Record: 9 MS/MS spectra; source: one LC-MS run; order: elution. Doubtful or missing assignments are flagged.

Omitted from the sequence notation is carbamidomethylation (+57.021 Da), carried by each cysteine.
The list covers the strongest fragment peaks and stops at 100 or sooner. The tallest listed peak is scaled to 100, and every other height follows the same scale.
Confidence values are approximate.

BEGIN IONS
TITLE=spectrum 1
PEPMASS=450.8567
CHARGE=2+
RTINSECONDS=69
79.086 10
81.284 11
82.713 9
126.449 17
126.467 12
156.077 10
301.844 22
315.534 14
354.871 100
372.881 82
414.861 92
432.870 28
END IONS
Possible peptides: no reliable match
Precursor neutral mass: 899.699 Da

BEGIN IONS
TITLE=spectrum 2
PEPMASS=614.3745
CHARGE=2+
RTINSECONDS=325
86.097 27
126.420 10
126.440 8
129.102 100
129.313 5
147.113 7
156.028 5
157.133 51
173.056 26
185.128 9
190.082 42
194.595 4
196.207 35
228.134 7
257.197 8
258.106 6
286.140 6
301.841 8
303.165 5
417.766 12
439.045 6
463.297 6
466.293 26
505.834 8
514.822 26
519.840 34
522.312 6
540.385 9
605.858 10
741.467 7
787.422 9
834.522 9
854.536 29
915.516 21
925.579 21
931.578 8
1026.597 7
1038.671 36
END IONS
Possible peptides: unassigned
Precursor neutral mass: 1226.734 Da

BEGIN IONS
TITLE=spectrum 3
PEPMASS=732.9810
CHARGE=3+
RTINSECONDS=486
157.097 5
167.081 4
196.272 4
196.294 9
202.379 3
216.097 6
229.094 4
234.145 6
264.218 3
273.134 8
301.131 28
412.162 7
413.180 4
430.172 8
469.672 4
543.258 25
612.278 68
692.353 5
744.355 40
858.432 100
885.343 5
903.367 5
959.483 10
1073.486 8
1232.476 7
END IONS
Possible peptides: unknown
Precursor neutral mass: 2195.921 Da

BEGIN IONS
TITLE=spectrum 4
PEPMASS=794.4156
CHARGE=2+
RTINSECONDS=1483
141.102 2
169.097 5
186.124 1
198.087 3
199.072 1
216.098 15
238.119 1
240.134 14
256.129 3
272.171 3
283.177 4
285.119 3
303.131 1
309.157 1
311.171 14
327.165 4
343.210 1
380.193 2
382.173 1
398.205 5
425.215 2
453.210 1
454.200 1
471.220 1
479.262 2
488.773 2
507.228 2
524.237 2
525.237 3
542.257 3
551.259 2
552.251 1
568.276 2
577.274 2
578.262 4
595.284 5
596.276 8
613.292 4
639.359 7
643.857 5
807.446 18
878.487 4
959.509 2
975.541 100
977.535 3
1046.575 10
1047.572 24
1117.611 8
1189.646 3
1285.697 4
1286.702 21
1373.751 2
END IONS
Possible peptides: none found
Precursor neutral mass: 1586.817 Da

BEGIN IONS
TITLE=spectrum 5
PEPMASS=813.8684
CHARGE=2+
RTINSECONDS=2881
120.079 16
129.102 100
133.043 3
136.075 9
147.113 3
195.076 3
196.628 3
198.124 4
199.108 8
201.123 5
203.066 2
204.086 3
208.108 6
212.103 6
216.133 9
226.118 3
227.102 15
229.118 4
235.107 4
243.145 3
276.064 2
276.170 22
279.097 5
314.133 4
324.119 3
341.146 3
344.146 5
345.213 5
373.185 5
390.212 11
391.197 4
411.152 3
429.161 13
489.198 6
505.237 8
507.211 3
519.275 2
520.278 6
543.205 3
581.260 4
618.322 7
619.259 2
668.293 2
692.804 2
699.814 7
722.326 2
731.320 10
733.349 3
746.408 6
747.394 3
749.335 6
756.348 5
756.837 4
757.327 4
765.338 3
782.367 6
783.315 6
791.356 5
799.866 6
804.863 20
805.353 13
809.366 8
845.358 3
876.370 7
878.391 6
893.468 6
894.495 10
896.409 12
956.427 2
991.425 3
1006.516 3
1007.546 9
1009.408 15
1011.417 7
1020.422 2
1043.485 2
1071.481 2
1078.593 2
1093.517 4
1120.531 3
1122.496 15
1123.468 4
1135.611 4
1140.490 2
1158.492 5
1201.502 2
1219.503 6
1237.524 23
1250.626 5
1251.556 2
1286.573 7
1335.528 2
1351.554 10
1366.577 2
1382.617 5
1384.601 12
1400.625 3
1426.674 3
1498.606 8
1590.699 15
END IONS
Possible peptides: unknown
Precursor neutral mass: 1625.722 Da

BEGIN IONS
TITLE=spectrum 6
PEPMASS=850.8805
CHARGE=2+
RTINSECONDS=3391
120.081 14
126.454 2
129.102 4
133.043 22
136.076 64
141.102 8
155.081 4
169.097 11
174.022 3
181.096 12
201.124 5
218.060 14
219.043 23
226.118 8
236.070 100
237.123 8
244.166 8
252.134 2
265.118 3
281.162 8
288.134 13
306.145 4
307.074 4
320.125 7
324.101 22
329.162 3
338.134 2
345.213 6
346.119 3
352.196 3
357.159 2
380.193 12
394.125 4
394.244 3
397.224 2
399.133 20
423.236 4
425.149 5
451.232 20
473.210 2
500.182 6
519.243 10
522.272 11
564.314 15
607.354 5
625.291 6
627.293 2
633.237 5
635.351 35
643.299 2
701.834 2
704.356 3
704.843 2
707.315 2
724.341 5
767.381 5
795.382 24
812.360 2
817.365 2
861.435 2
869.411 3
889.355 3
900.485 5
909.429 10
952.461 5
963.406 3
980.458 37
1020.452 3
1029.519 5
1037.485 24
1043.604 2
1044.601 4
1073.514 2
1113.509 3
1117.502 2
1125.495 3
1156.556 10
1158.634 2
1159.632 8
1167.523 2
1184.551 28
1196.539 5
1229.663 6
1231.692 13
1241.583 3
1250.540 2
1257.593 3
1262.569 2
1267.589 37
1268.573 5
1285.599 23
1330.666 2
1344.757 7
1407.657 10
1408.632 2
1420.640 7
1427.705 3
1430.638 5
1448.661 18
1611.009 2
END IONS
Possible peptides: no reliable match
Precursor neutral mass: 1699.746 Da
Part of the spectrum fits: GPAMLADGTQTIVVTPK (2+), giving b2 at 155.081, b3 at 226.118, y2 at 244.166, y3 at 345.213, b4 at 357.159, y10 at 1043.604, y11 at 1158.634

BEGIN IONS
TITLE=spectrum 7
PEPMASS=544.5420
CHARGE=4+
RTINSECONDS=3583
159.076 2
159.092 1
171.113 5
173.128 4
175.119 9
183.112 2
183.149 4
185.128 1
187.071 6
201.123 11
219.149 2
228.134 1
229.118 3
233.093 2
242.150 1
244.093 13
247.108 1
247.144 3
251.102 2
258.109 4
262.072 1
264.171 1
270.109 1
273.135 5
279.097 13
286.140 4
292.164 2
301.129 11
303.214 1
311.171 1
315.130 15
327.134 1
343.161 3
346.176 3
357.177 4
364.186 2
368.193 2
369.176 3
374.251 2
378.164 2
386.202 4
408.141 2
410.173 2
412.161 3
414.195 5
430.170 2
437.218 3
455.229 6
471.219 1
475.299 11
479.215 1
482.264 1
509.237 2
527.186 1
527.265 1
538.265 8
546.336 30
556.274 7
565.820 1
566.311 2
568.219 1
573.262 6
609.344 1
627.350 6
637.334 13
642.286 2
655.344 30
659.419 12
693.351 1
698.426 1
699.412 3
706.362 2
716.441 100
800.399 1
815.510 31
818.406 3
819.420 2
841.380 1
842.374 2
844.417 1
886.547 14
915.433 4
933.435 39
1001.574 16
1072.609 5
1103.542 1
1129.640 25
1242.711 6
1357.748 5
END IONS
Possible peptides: no reliable match
Precursor neutral mass: 2174.139 Da

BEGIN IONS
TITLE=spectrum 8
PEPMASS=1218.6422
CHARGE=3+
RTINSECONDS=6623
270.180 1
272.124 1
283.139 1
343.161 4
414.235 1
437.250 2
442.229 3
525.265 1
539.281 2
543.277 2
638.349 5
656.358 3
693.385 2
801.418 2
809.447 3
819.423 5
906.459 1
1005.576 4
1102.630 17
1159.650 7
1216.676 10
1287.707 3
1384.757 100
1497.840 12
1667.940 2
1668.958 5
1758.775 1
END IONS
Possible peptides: unknown
Precursor neutral mass: 3652.905 Da

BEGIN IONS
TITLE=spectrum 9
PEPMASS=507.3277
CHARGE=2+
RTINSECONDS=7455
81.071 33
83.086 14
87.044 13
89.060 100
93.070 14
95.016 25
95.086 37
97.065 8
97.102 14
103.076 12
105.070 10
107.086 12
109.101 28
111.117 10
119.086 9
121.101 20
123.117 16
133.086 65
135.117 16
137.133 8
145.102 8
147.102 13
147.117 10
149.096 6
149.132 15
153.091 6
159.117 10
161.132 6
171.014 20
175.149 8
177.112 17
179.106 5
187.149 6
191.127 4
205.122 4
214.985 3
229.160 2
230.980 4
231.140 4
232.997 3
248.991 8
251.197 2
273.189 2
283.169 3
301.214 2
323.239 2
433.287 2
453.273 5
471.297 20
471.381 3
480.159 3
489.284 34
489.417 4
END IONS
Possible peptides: unidentified
Precursor neutral mass: 1012.641 Da

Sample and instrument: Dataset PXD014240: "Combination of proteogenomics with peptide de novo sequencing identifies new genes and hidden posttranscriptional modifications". The analysed material came from Sordaria macrospora. Sample conditions: strain: R19027 (wild type); genotype: wild type; genome: PRJNA391581; material: mycelium; time: 7 days; medium: BMM liquid medium; method: trypsin digestion, pH 8. Protease for the digest: trypsin.